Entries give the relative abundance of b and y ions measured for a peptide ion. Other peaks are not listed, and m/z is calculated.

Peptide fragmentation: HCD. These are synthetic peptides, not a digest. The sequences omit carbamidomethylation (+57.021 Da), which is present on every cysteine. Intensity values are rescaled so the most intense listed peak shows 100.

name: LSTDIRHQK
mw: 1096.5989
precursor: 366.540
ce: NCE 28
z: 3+
Mz: [147.11,201.12,275.17,341.21,398.72,412.22,449.25,492.76,568.33,681.42,796.44]
I: [13,7,2,36,3,7,32,100,4,3,6]
label: ["y1","b2","y2","y5(2+)","y6(2+)","b7(2+)","y7(2+)","y8(2+)","y4","y5","y6"]

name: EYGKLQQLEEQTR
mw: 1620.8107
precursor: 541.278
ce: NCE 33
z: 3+
Mz: [175.12,276.17,388.20,404.23,533.27,636.85,662.31,665.36,719.37,746.89,775.39,903.45,1031.51,1144.60]
I: [17,12,3,23,65,2,100,23,4,4,41,13,6,6]
label: ["y1","y2","y6(2+)","y3","y4","y10(2+)","y5","y11(2+)","b6","y12(2+)","y6","y7","y8","y9"]

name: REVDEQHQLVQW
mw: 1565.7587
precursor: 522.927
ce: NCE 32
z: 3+
Mz: [205.10,315.15,333.16,447.71,500.25,511.74,568.28,617.81,629.29,681.84,757.35,894.41]
I: [15,9,2,19,8,100,57,16,4,3,12,12]
label: ["y1","b5(2+)","y2","b7(2+)","b4","b8(2+)","b9(2+)","b10(2+)","b5","b11(2+)","b6","b7"]

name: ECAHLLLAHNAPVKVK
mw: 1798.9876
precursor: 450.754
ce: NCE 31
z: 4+
Mz: [147.11,246.18,285.70,290.08,298.18,321.86,359.56,374.28,378.24,446.77,473.34,480.63,482.29,498.18,504.31,538.83,557.66,570.40,580.29,595.37,611.26,641.43,651.92,724.34,755.48,908.47,963.57]
I: [60,53,23,4,12,6,4,43,5,81,18,13,52,15,20,52,5,100,14,25,11,31,19,6,51,6,4]
label: ["y1","y2","y5(2+)","b2","y8(3+)","y9(3+)","y10(3+)","y3","y7(2+)","y8(2+)","y4","y13(3+)","y9(2+)","b4","y14(3+)","y10(2+)","y15(3+)","y5","b10(2+)","y11(2+)","b5","y6","y12(2+)","b6","y7","b8","y9"]

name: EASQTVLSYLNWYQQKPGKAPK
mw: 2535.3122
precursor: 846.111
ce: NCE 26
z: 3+
Mz: [147.11,201.09,244.17,288.12,315.20,416.18,517.23,597.37,616.29,665.87,722.89,725.47,729.38,779.43,860.96,904.48,961.02,970.48,1010.55,1061.08,1125.11,1144.65,1168.62]
I: [6,10,7,3,6,2,6,12,5,3,13,3,3,16,23,59,100,3,52,50,8,4,12]
label: ["y1","b2","y2","b3","y3","b4","b5","y6","b6","y11(2+)","y12(2+)","y7","b7","y13(2+)","y14(2+)","y15(2+)","y16(2+)","b16(2+)","y17(2+)","y18(2+)","y19(2+)","y10","y20(2+)"]